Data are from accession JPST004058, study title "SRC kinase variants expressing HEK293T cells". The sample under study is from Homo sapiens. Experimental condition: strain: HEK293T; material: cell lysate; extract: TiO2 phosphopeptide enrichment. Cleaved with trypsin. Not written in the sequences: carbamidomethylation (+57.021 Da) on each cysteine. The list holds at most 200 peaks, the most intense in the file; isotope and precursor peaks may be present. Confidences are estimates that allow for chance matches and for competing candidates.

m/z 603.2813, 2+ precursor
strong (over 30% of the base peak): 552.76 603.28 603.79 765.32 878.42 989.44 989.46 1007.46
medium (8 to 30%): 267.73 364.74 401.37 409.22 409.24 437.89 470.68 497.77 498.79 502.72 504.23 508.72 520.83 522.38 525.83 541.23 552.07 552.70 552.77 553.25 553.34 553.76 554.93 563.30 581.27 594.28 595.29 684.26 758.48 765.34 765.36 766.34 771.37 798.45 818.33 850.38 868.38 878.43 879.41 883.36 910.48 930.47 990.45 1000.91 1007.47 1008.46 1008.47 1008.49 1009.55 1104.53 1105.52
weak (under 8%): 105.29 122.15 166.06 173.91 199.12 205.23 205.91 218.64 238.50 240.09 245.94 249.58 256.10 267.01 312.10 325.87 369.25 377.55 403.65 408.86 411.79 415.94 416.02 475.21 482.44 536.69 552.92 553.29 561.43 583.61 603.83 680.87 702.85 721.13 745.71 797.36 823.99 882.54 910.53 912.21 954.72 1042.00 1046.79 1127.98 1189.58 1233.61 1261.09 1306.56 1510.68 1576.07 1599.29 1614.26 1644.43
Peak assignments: y3 = 409.22; y7++ = 504.23; y8++ = 552.76; precursor-H2O++ = 594.28; precursor++ = 603.28; precursor++ 13C = 603.79; b5 = 684.26; y5 = 765.32; b6 = 797.36; b7-H2O = 850.38; b7 = 868.38; y6 = 878.42; y7-H2O = 989.44; y7-H2O 13C = 990.45; y7 = 1007.46; y7 13C = 1008.46; y7 13C = 1008.47; y8 = 1104.53
ID: TPEIY[Phospho]LAYR
Estimated probability: 0.90
PTMs: phosphorylation on Y5 | Molecular formula: C53H81N12O18P | Theoretical neutral mass: 1204.5529 Da | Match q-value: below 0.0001 | Observed mass: 1204.548 Da | Order not shown by the fragments: Y8-R9